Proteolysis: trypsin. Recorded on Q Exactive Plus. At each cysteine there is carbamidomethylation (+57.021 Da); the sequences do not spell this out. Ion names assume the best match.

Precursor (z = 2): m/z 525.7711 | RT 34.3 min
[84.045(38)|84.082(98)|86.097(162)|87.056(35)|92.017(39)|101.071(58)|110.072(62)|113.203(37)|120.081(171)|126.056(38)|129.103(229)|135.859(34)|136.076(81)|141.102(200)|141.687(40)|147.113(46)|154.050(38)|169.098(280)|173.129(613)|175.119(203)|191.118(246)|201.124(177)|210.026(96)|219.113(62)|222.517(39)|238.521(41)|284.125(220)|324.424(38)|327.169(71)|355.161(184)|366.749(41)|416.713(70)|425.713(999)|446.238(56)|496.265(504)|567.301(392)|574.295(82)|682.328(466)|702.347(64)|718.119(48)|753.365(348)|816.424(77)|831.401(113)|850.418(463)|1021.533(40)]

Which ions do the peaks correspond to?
{"175.119": "y1", "496.265": "y4", "567.301": "y5", "682.328": "y6", "753.365": "y7", "850.418": "y8", "425.713": "y8^2+", "201.124": "b2", "173.129": "a2", "141.102": "internal PA-CO", "169.098": "internal PA", "284.125": "internal PAD", "355.161": "internal PADA", "86.097": "immonium L/I", "110.072": "immonium H"}

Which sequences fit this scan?
1) SLPADAPSHR [almost certain]

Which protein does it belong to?
Pentatricopeptide repeat-containing protein At1g10270 (GRP23, Q9SY69), residues 466 to 475; it is shared, with other genes numbering 3.